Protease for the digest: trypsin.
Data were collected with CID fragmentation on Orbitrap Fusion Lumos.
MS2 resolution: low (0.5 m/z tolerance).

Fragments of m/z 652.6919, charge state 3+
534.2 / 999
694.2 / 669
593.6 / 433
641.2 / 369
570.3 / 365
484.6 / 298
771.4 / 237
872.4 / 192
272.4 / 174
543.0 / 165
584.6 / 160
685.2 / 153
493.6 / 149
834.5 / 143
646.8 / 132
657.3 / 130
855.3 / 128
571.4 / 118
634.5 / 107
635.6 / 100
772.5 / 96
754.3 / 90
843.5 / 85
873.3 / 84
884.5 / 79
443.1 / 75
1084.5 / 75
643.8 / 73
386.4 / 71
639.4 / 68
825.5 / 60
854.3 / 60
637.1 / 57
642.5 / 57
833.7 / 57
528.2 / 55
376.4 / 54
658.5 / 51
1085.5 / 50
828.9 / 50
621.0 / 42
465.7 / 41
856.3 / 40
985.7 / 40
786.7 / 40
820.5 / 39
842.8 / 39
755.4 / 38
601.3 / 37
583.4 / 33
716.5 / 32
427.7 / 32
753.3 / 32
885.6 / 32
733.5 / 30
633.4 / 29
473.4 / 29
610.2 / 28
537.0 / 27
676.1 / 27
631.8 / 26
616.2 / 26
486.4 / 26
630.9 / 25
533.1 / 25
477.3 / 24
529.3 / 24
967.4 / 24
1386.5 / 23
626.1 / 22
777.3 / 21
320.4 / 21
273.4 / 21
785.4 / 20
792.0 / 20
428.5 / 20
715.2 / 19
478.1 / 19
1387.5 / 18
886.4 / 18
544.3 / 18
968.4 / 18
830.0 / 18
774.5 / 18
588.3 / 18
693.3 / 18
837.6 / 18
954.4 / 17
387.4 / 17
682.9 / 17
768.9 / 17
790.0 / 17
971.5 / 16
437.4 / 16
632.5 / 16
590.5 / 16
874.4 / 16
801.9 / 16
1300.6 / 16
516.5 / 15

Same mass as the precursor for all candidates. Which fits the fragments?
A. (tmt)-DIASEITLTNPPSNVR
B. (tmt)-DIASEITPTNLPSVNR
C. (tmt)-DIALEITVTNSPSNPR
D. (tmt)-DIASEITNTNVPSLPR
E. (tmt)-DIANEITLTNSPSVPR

C

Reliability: 99%
Interpreted peaks: b8-H2O^2 = 534.2, b11^2 = 694.2, b9^2 or y11^2 = 593.6, b10-H2O^2 = 641.2, y5 = 570.3, y7 = 771.4, y8 = 872.4, b8^2 = 543.0, b7^2 = 493.6, precursor-H2O^3 = 646.8, y6 = 657.3, y8-NH3 = 855.3, y5 13C = 571.4, y7 13C = 772.5, y7-NH3 = 754.3, y8 13C = 873.3, b6 = 884.5, y6-H2O = 639.4, y6 13C = 658.5, y8-NH3 13C = 856.3, b7 = 985.7, y7-NH3 13C = 755.4, b6 13C = 885.6, y4 = 473.4, y10^2 = 537.0, y9^2 = 486.4, y9 = 971.5